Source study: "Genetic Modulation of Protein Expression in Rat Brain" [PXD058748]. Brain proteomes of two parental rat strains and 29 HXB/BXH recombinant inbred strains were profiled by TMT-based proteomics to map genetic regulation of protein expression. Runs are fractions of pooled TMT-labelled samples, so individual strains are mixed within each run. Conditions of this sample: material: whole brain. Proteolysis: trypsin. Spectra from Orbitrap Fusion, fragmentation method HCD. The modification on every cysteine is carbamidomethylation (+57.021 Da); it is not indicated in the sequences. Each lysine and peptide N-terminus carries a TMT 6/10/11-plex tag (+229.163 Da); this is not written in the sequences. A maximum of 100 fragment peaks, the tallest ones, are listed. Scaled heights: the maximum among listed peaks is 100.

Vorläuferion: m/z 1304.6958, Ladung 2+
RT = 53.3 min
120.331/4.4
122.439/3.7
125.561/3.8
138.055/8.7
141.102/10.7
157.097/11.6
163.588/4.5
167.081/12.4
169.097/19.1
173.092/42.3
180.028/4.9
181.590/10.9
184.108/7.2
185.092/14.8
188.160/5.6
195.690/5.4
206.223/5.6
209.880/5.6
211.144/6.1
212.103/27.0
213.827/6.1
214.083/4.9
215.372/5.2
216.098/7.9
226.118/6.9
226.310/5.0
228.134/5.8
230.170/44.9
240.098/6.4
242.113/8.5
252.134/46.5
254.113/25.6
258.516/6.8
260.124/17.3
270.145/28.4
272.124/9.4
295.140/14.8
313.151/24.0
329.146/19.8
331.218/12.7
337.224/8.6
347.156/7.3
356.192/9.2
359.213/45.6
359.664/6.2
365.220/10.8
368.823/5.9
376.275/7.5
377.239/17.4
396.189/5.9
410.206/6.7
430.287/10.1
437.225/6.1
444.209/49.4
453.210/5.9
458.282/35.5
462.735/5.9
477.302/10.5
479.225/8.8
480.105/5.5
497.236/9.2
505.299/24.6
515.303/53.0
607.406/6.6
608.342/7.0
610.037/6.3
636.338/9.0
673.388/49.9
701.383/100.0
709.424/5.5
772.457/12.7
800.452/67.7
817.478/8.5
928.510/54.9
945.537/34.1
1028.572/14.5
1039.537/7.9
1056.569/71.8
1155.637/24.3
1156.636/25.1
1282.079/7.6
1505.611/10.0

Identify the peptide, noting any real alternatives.
EVGWVQQVPNTTTLPATLPSSGP
Posterior probability: 99%

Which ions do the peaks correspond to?
- 173.09: y2
- 260.12: y3
- 347.16: y4
- 444.21: y5
- 359.21: b1
- 458.28: b2
- 515.30: b3
- 701.38: b4
- 800.45: b5
- 928.51: b6
- 1056.57: b7
- 1155.64: b8
- 242.11: y3-H2O
- 329.15: y4-H2O
- 1039.54: b7-NH3
- 331.22: a1
- 430.29: a2
- 673.39: a4
- 772.46: a5
- 1028.57: a7
- 141.10: int. PA-CO
- 157.10: int. VG
- 167.08: int. PS-H2O
- 169.10: int. PA
- 184.11: int. PN-CO
- 185.09: int. PS
- 211.14: int. LP
- 212.10: int. PN
- 216.10: int. NT
- 228.13: int. VQ
- 252.13: int. PAT-H2O
- 254.11: int. PSS-H2O
- 270.15: int. PAT
- 272.12: int. PSS
- 295.14: int. PNT-H2O
- 313.15: int. PNT
- 356.19: int. VQQ
- 230.17: intact tag
- 1156.64: b8 M+1